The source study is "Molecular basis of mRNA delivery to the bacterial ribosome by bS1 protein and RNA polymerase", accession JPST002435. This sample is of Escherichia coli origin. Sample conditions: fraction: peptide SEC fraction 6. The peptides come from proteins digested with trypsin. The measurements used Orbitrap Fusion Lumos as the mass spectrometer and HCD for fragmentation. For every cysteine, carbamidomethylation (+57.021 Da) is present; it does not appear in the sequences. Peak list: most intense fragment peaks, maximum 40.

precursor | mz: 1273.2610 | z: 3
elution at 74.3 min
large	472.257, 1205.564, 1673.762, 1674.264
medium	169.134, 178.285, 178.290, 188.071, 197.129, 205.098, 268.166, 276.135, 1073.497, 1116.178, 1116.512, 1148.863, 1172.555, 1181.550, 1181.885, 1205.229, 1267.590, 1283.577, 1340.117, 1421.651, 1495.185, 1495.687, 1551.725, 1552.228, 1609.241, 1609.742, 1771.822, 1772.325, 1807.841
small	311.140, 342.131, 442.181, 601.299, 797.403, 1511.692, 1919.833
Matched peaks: 205.098 -> y1; 276.135 -> y2; 472.257 -> y4; 601.299 -> y5; 311.140 -> b2; 442.181 -> b3; 797.403 -> b6; 1919.833 -> b16; 1283.577 -> b22^2; 1340.117 -> b23^2; 1421.651 -> b24^2; 1495.185 -> b25^2; 1551.725 -> b26^2; 1609.241 -> b27^2; 1673.762 -> b28^2; 1771.822 -> b30^2; 1267.590 -> precursor-NH3^3; 268.166 -> int. PVA; 342.131 -> int. DEP; 1495.687 -> b25^2 13C; 1552.228 -> b26^2 13C; 1609.742 -> b27^2 13C; 1674.264 -> b28^2 13C; 1772.325 -> b30^2 13C
Assignment: YFMLNKPQGYVCSTDDPDHPTVLYFLDEPVAW
Posterior probability: 0.90
Chemical formula: C177H249N39O52S2; Theoretical neutral mass: 3816.7480 Da; Precursor mass error: +3.4 ppm; Matched intensity: 70%; Backbone bonds with an ion: 13 of 31; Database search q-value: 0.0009; Measured neutral mass: 3816.761 Da; Peptide ends: one end was not made by the enzyme